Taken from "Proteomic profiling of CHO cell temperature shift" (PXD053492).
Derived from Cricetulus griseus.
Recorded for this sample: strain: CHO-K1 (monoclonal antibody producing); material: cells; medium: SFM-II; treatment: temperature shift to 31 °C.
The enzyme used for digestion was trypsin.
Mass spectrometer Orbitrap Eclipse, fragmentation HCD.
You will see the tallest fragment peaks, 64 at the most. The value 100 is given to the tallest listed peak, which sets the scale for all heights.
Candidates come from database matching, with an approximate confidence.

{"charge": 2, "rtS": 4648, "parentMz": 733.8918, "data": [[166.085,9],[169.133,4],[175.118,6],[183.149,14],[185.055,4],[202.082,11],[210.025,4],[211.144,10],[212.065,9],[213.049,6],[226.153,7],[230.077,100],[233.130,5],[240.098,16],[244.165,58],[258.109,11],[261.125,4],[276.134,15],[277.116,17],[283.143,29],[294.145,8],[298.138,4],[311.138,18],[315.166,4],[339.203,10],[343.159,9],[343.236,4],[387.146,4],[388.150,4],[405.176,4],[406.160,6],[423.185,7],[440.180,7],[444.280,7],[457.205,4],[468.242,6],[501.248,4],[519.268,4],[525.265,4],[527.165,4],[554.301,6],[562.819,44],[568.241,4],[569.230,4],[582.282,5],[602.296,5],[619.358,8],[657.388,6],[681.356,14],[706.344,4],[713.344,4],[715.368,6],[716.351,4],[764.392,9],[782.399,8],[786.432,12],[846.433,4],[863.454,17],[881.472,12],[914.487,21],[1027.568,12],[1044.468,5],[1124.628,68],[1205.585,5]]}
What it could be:
- DNLPLQENVTVPK [0.99]
Mods: none
Elemental formula: C64H107N17O22
Precursor mass error: -5.9 ppm
Explained intensity: 65%
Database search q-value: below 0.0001
Source protein: Kinesin-like protein KIF2C (KIF2C, P70096)
Location: 75-87
Species: Cricetulus griseus
Identified fragments:
  244.165 y2
  343.236 y3
  444.280 y4
  657.388 y6
  786.432 y7
  914.487 y8
  1027.568 y9
  1124.628 y10
  562.819 y10++
  619.358 y11++
  230.077 b2
  343.159 b3
  681.356 b6
  226.153 y2-H2O
  554.301 y10-NH3++
  212.065 b2-H2O
  213.049 b2-NH3
  423.185 b4-NH3
  202.082 a2
  315.166 a3
  183.149 LP-CO internal
  211.144 LP internal
  240.098 QE-H2O internal
  258.109 QE internal
  339.203 PLQ internal
  468.242 PLQE internal
  582.282 PLQEN internal